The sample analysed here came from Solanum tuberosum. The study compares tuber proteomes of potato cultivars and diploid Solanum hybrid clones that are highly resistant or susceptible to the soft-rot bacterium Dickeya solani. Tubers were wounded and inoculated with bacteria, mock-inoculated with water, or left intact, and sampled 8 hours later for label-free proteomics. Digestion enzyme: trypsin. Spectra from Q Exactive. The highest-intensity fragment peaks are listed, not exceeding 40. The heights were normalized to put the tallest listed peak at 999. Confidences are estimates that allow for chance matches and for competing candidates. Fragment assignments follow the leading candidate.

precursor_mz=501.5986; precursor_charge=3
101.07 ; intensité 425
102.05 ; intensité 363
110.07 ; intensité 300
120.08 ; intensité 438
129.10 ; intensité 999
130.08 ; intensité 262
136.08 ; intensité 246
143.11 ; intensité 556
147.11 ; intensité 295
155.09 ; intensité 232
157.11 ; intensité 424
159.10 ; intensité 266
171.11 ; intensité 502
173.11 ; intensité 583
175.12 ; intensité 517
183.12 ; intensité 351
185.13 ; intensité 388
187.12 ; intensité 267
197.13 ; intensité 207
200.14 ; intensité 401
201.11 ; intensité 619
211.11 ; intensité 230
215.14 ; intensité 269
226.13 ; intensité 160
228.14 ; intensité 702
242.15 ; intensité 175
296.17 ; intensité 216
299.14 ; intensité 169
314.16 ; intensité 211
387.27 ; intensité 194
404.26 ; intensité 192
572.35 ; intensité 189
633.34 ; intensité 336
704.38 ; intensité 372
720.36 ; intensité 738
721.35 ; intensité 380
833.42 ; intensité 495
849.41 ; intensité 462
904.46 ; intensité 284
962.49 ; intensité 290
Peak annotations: imm E (102.05) | y1 (175.12) | a2 (200.14) | b2-NH3 (211.11) | b2 (228.14) | y3 (404.26) | y5 (633.34) | y6 (720.36) | y7 (849.41) | y8 (962.49)
Call: INLAELESNDTKR
Certainty: 99%
Other possibilities: -
Formula: C62H107N19O24 | Precursor error: +0.2 ppm | Bonds covered: 7 of 12 | Residues the ladder does not order: I1-N2, L3-E5, N9-D10, T11-K12